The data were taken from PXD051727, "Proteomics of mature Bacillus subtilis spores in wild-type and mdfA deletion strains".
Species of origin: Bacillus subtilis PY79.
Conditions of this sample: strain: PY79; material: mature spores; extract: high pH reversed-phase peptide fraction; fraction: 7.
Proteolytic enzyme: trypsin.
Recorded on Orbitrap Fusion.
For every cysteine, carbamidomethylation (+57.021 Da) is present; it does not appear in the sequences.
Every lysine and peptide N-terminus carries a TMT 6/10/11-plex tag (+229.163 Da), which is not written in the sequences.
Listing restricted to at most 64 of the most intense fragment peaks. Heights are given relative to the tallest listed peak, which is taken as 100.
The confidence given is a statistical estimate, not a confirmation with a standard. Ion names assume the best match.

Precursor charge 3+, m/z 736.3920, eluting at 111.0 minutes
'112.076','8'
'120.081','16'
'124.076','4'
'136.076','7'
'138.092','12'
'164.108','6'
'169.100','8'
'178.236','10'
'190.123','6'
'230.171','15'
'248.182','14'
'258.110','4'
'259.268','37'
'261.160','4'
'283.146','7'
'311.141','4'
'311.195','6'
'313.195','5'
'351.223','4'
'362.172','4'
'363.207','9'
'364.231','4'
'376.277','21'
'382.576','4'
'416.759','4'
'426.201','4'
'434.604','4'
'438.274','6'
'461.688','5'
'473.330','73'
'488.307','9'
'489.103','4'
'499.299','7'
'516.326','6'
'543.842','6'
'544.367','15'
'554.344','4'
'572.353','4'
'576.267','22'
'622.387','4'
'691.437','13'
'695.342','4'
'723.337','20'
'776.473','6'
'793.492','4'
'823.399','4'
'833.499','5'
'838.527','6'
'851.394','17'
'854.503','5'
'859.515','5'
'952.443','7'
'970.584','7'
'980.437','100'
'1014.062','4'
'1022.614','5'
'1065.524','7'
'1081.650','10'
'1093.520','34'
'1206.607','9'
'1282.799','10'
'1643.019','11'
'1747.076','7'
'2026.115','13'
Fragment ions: 120.081: Imm-F, 136.076: Imm-Y, 169.100: internal AP, 230.171: whole tag, 258.110: internal QE, 261.160: internal IF, 283.146: internal FY-CO, 311.141: internal FY, 376.277: y1, 473.330: y2, 544.367: y3, 576.267: b3, 691.437: y4, 695.342: a4, 723.337: b4, 823.399: a5, 851.394: b5, 854.503: y5, 952.443: a6, 980.437: b6, 1065.524: a7, 1093.520: b7, 1206.607: b8
Match: EGCFQEIIFYFAPK
Conf.: very high, 99%
Formula: C100[13C]8H157N19[15N]2O26S
Calculated monoisotopic mass: 2206.1538 Da
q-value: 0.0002
Protein match: Riboflavin biosynthesis protein RibD (ribD, P17618)
Taxon: Bacillus subtilis
Precursor neutral mass: 2206.154 Da
Order taken from the database: E1-C3